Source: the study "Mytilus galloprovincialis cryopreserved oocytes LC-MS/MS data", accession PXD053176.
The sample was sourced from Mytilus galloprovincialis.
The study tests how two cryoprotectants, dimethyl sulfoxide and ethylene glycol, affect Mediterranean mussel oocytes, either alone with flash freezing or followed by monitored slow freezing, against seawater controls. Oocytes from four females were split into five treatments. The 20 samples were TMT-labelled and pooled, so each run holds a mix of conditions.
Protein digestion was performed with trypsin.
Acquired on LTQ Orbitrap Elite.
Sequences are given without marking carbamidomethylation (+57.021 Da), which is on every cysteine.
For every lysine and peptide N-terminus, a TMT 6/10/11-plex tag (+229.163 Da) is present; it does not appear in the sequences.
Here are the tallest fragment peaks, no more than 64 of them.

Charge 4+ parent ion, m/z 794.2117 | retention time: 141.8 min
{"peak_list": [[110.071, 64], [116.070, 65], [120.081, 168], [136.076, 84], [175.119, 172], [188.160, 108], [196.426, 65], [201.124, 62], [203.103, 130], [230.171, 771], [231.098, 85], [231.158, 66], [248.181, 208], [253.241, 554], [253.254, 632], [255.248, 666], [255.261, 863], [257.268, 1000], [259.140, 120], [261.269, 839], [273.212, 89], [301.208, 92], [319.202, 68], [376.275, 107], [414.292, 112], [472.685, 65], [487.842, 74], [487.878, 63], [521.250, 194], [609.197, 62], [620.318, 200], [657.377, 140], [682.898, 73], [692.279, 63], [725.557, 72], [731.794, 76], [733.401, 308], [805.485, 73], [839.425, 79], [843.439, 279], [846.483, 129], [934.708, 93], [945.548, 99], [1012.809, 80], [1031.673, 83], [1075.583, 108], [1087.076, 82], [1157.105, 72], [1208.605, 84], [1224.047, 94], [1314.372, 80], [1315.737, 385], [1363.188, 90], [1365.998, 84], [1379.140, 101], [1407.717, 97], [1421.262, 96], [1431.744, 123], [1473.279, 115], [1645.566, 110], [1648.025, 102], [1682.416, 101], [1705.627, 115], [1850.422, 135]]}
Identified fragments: y(1) +R 175.119; y(5) 521.250; y(6) +V 620.318; y(7) +L 733.401; y(8) +I 846.483; y(9) +V 945.548; y(12) +IQE 1315.737; b(1) +A 301.208; b(2) +I 414.292; b(4) +QD 657.377; b(6) +AD 843.439; y(2)-17 259.140; a(1) 273.212; intact tag 230.171
What it could be: {"AIQDADVKKSDIQEVILVGGMTR": "99%"}
Modified residues: only the fixed ones | Intensity explained: 26% | Backbone bonds with an ion: 11 of 22 | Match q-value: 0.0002 | From protein: Molecular chaperone DnaK (MGAL_10B029984, A0A8B6FW92) | Location: 367-389 | Residues the ladder does not order: Q3-D4, A5-D6, V7-D11, I12-E14, G19-T22